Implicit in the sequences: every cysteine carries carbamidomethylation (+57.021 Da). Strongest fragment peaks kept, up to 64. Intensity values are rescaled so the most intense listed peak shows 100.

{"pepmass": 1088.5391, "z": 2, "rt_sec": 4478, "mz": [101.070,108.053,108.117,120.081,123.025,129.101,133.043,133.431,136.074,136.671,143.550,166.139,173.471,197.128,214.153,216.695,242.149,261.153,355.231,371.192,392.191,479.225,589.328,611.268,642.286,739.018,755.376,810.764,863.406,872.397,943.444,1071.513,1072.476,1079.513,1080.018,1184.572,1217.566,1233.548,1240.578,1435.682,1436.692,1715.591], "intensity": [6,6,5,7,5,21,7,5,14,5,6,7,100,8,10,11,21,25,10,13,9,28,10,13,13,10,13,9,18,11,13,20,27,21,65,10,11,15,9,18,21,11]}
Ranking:
* QLEEQIHNLQSTLYSMNK 0.99
Modified residues: none; Elemental formula: C93H150N26O32S; Mass error: +0.3 ppm; Share of listed intensity explained: 53%; Bonds covered: 11 of 17; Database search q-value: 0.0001; Precursor neutral mass: 2175.064 Da; Residues the ladder does not order: Q1-L2, E4-I6, H7-N8, S11-T12, N17-K18
Ions assigned: p-NH3++ = 1080.02, y4 = 479.23, y2 = 261.15, y12 isotope = 1436.69, b2 = 242.15, p-H2O++ = 1079.51, y1-H2O = 129.10, y9 = 1071.51, y12 = 1435.68, Imm-Y = 136.07, b3 = 371.19, y8 = 943.44, b5-NH3 = 611.27, y6 = 755.38, y5 = 642.29, y10 = 1184.57, a2 = 214.15, y3 = 392.19, a1 = 101.07

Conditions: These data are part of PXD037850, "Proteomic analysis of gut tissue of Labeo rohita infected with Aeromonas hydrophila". The material is from Labeo rohita. Proteomic comparison of intestine tissue of Labeo rohita (rohu) infected with Aeromonas hydrophila versus PBS-injected controls, sampled 48 hours after challenge. Label-free discovery proteomics on four pooled samples per group, with targeted SRM validation. Experimental condition: material: intestine tissue; treatment: vehicle (PBS injection); time: 48 hours post infection. Proteins were proteolysed with trypsin. Acquired on Orbitrap Fusion with HCD.